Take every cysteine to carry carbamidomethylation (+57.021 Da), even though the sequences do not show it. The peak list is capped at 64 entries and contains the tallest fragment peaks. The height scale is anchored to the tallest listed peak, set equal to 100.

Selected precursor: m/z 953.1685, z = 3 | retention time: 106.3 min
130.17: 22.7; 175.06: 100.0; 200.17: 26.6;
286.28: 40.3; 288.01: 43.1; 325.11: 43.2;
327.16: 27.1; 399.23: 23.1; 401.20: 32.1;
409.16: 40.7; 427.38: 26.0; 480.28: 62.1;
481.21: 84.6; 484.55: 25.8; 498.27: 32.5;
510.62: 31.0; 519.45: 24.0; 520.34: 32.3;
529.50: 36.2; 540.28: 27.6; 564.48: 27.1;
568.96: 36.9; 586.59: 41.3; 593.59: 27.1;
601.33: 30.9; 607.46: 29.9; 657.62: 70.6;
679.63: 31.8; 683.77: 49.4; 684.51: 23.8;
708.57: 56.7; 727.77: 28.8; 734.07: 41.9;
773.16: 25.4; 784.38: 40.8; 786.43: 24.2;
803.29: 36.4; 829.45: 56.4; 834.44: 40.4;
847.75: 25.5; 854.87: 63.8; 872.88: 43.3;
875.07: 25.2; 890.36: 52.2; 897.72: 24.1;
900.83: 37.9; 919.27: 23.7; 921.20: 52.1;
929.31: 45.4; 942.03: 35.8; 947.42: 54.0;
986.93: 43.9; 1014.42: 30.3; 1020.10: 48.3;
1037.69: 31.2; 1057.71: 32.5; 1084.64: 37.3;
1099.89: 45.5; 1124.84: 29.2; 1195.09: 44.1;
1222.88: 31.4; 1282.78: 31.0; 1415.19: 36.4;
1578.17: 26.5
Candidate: NGNLVASFPVEASDQIMLVTNAGQLIR
Posterior probability: 0.99
Modified residues: none
Elemental formula: C124H205N35O40S
Calculated monoisotopic mass: 2856.4804 Da
Precursor error: +1.2 ppm
Bonds covered: 9 of 26
Protein match: DNA gyrase subunit A (gyrA, A0A1P8QMZ6)
Position in protein: 839-865
Taxon: Methylorubrum extorquens
Residues the ladder does not order: N1-N3, A6-M17, L18-V19, T20-N21, Q24-I26
What each peak is:
mz,ion
175.06,y1
200.17,b4++
286.28,b3
399.23,b4
498.27,b5
529.50,y4
586.59,y5
657.62,y6
786.43,y14++ or b8-NH3
872.88,y8
947.42,prec-H2O+++
1084.64,y10

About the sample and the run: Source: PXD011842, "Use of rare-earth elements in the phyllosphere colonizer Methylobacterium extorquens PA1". The material is from Methylorubrum extorquens PA1. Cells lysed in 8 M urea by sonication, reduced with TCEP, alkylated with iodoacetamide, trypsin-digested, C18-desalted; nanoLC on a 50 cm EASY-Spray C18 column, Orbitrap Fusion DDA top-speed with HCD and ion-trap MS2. Recorded for this sample: strain: PA1; material: bacterial cells. Digestion: trypsin. The instrument was Orbitrap Fusion, and the fragmentation method was HCD. Expect fragment mass errors of up to 0.5 m/z.